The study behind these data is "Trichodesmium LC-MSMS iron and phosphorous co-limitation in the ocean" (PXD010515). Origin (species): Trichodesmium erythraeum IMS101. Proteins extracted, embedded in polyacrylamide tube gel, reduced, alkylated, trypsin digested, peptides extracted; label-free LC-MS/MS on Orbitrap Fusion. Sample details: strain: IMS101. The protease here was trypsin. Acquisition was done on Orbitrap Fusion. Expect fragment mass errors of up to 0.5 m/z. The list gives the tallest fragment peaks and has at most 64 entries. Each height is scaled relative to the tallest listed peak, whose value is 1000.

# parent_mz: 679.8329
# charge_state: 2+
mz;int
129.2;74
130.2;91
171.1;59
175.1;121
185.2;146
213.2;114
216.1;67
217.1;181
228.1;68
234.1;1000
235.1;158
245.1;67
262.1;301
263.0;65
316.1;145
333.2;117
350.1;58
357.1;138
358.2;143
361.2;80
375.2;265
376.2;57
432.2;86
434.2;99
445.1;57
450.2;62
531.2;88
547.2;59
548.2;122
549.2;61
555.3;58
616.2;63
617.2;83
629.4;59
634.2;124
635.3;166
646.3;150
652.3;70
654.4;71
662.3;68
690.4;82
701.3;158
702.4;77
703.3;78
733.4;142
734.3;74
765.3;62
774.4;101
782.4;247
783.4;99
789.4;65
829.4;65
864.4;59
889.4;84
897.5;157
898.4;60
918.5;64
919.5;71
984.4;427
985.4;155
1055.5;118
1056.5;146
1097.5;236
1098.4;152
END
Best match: NFLSDFSNTVSK 99%
Calculated mass: 1357.6514 Da
Matched intensity: 58%
Backbone bonds with an ion: 8 of 11
Protein match: Isoleucine--tRNA ligase (ileS, Q10YK7)
Protein positions: 919-930
Organism: Trichodesmium erythraeum
Precursor neutral mass: 1357.651 Da
Interpreted peaks: y(1)-H2O at 129.2; y(2)-H2O at 216.1; y(2)-NH3 at 217.1; y(2) or a(2) at 234.1; b(2)-NH3 at 245.1; b(2) at 262.1; y(3)-NH3 at 316.1; y(3) at 333.2; b(3)-H2O at 357.1; b(3)-NH3 at 358.2; b(3) at 375.2; b(3) isotope at 376.2; y(4) at 434.2; b(4)-NH3 at 445.1; y(5)-NH3 at 531.2; y(5) at 548.2; y(6) at 635.3; y(7)-NH3 at 765.3; y(7) at 782.4; y(7) isotope at 783.4; y(8) at 897.5; y(8) isotope at 898.4; y(9) at 984.4; y(9) isotope at 985.4; y(10) at 1097.5; y(10) isotope at 1098.4